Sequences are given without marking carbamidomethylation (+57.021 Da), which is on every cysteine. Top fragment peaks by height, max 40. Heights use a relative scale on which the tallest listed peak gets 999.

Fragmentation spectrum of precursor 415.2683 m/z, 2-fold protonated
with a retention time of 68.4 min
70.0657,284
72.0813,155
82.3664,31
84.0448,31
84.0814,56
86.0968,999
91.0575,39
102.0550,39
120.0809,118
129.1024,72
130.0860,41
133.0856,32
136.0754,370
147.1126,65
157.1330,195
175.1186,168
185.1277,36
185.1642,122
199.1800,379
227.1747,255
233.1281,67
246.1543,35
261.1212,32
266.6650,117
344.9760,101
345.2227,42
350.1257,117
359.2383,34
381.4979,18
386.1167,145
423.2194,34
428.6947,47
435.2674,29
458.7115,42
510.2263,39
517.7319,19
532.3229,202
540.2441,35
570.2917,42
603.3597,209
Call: LLAPFLR
Certainty: 95%
Formula: C41H68N10O8 | Theoretical neutral mass: 828.5222 Da | Error: -0.1 ppm | Share of listed intensity explained: 61% | Bonds covered: 4 of 6 | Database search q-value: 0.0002 | Protein: Partial AB-hydrolase lipase domain-containing protein (100122908, A0A7M7T8Z1) | Protein positions: 323-329 | Taxon: Nasonia vitripennis | Observed mass: 828.522 Da | Stretches of unproven order: F5-L6
Annotated peaks:
175.1186  y(1) +R
435.2674  y(3) +FL
532.3229  y(4) +P
266.6650  y(4)^2+
603.3597  y(5) +A
227.1747  b(2) +LL
199.1800  a(2)
157.1330  internal-LA-CO
185.1277  internal-LA
70.0657  imm. P
86.0968  imm. L/I
120.0809  imm. F

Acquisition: Sample origin: Nasonia vitripennis. Digestion was done with trypsin. Measurements were performed with Q Exactive HF as the instrument.